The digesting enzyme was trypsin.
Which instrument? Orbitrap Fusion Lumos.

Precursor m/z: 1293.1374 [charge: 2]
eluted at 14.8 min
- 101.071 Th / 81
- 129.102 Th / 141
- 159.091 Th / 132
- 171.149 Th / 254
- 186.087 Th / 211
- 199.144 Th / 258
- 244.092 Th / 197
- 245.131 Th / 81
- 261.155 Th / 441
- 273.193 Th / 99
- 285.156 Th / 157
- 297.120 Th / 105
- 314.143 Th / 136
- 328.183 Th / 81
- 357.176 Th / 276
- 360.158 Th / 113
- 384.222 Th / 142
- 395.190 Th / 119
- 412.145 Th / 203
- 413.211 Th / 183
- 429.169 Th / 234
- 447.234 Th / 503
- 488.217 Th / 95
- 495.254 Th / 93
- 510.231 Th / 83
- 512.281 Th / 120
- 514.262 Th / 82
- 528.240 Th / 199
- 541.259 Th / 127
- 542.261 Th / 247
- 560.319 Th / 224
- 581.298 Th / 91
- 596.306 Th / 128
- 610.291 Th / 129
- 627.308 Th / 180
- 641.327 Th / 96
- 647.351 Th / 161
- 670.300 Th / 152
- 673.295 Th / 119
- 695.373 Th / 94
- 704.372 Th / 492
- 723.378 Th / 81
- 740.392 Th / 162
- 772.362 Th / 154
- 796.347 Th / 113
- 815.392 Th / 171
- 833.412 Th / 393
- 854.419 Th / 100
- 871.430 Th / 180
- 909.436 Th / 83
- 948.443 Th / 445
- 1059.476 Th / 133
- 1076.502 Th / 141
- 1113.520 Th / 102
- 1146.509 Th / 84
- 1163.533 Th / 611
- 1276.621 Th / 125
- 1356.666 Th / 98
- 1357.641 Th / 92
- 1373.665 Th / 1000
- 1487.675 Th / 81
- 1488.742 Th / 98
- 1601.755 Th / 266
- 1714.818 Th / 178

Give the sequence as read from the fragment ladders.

The precursor at m/z 1293.1374 with charge 2+ has a neutral mass of 2584.260 Da.

y series read C-terminus first; origin at water plus a proton (19.018):
y2 261.155: +242.137 = possibly E + L/I, or K + N (order not shown)
y3 447.234: +186.079 = W
y4 560.319: +113.085 = L/I
y5 647.351: +87.032 = S
y6 704.372: +57.021 = G
y7 833.412: +129.040 = E
y8 948.443: +115.031 = D
y9 1076.502: +128.059 = Q
y10 1163.533: +87.031 = S
y11 1276.621: +113.088 = L/I
y12 1373.665: +97.044 = P
y14 1601.755: +228.090 = possibly M + P, or N + N (order not shown)
Taking the last y ion from MH+ leaves 983.51 = a gap, left open

Reading the b ions from the N-terminus, with a proton (1.007) as the start:
b2 199.144: +198.137 = perhaps V + V
b4 384.222: +185.078 = possibly A + N, or G + Q (order not shown)
b5 512.281: +128.059 = Q
b6 627.308: +115.027 = D
b7 740.392: +113.084 = L/I
b8 871.430: +131.038 = M

b 871.430 plus y 1601.755 differs from the neutral mass plus two protons by 113.09 = L/I

These steps get as far as <198.137><185.078>QDLML<228.090>PLSQDEGSLW<242.137>, leaving the gaps open. Leu and Ile weigh the same, so both are written L.

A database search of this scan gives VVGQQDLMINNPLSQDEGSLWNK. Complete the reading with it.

VV accounts for the 198.137 gap (calc. 198.137).
GQ accounts for the 185.078 gap (calc. 185.080).
NN accounts for the 228.090 gap (calc. 228.086).
NK accounts for the 242.137 gap (calc. 242.138).
The peptide's calculated mass is 2584.259 Da.

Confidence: very strong
Labelled peaks: 1373.665 -> y12, 1163.533 -> y10, 447.234 -> y3, 704.372 -> y6, 948.443 -> y8, 261.155 -> y2, 833.412 -> y7, 357.176 -> int QDL, 1601.755 -> y14, 199.144 -> b2, 171.149 -> a2, 429.169 -> int GQQD, 560.319 -> y4, 186.087 -> int GQ, 244.092 -> int QD, 413.211 -> int VGQQ, 627.308 -> b6, 871.430 -> b8, 1714.818 -> y15, 740.392 -> b7, 647.351 -> y5, 285.156 -> int VGQ, 670.300 -> int PLSQDE, 384.222 -> b4, 129.102 -> y1-H2O, 1076.502 -> y9, 314.143 -> int GQQ, 1059.476 -> y9-NH3, 159.091 -> imm(W), 541.259 -> int PLSQD, 1276.621 -> y11, 512.281 -> b5, 360.158 -> int DLM, 488.217 -> int QDLM, 495.254 -> b5-NH3, 1146.509 -> y10-NH3, 245.131 -> int LM, 101.071 -> imm(Q)